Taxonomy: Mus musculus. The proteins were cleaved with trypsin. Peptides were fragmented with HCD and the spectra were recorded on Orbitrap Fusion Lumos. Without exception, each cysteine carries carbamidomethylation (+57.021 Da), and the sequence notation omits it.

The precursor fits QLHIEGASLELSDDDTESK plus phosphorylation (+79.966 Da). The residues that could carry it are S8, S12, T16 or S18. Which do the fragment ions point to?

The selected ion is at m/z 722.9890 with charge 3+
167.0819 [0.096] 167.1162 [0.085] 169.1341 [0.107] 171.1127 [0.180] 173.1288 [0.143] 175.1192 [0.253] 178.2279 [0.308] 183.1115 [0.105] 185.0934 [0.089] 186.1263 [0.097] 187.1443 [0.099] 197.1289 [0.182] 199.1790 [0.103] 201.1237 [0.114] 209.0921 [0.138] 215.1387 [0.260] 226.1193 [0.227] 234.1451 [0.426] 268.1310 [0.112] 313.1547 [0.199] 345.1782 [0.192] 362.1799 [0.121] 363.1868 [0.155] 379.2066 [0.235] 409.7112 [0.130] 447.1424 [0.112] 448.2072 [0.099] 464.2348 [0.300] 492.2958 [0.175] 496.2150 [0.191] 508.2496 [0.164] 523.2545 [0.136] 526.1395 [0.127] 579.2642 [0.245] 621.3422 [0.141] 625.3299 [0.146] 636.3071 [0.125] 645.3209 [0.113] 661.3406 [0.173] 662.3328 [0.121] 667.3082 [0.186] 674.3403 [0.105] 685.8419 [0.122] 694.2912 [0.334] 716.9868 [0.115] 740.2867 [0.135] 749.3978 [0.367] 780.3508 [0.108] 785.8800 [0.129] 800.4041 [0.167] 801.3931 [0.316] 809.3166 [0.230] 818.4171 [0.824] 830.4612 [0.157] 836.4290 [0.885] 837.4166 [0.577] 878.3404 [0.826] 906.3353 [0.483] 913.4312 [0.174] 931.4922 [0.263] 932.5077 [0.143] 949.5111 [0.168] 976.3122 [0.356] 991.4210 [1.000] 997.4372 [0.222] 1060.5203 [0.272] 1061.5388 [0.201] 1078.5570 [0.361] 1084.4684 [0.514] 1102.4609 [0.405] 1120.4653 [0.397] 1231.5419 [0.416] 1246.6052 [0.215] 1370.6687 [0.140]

Localization to S12 is in line with b8 at 836.4290, y8 at 976.3122 and b10 at 1078.5570; localization to S8 is not. y4 at 464.2348, y5 at 579.2642 and y6 at 694.2912 can be matched with the modification on S12, but not with it on T16. There is a fit between y2 at 234.1451, y4 at 464.2348 and y6 at 694.2912 and S12, and none between y2 at 234.1451, y4 at 464.2348 and y6 at 694.2912 and S18. Answer: S12 (QLHIEGASLELS[Phospho]DDDTESK).

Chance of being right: 99%
Peak assignments:
mz,ion
173.1288,int SL-28
183.1115,int SL-18
201.1237,int SL
234.1451,y2
345.1782,y3-18
362.1799,b3-17
363.1868,y3
379.2066,b3
409.7112,b8-18^2+
464.2348,y4
492.2958,b4
496.2150,y9-98^2+
579.2642,y5
621.3422,b5
661.3406,b6-17
694.2912,y6
716.9868,p-18^3+
749.3978,b7
809.3166,y7
818.4171,b8-18
836.4290,b8
878.3404,y8-98
931.4922,b9-18
949.5111,b9
976.3122,y8
991.4210,y9-98
1061.5388,b10-17
1078.5570,b10
1120.4653,y10-98